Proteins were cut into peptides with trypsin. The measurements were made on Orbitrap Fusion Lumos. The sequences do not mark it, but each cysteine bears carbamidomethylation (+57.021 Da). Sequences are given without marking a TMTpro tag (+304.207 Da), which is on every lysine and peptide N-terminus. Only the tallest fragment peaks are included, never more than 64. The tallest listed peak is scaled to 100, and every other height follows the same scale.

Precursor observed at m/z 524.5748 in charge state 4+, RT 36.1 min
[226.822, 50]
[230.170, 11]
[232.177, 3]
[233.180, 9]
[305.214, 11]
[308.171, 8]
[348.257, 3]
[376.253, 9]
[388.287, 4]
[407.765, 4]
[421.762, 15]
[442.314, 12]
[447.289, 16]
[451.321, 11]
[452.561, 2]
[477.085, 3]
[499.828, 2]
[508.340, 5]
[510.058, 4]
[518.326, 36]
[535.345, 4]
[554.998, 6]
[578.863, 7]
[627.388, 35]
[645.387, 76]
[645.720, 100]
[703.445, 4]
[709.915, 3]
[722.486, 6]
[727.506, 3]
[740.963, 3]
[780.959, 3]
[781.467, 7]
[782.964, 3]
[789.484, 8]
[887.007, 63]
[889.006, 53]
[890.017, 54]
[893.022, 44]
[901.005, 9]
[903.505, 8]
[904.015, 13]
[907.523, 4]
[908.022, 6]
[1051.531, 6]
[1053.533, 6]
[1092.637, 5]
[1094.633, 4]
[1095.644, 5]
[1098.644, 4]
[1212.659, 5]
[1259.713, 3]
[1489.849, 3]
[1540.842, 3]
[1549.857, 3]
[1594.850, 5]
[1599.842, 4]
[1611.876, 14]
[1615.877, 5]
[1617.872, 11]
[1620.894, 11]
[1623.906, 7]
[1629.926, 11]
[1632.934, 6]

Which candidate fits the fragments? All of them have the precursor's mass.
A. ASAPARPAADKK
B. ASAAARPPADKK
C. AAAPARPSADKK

The answer is C. b and y ions that find a matching peak: 6 for A, 6 for B and 13 for C.

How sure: 0.99
Peak identities:
m/z 518.326: b3
m/z 627.388: y6^2+
m/z 447.289: b2
m/z 421.762: b6^2+
m/z 442.314: y2^2+
m/z 451.321: y1
m/z 305.214: tag ion
m/z 376.253: b1
m/z 789.484: y9^2+
m/z 578.863: y5^2+
m/z 1212.659: b10
m/z 535.345: y4^2+
m/z 740.963: y8^2+
m/z 348.257: a1
m/z 499.828: y3^2+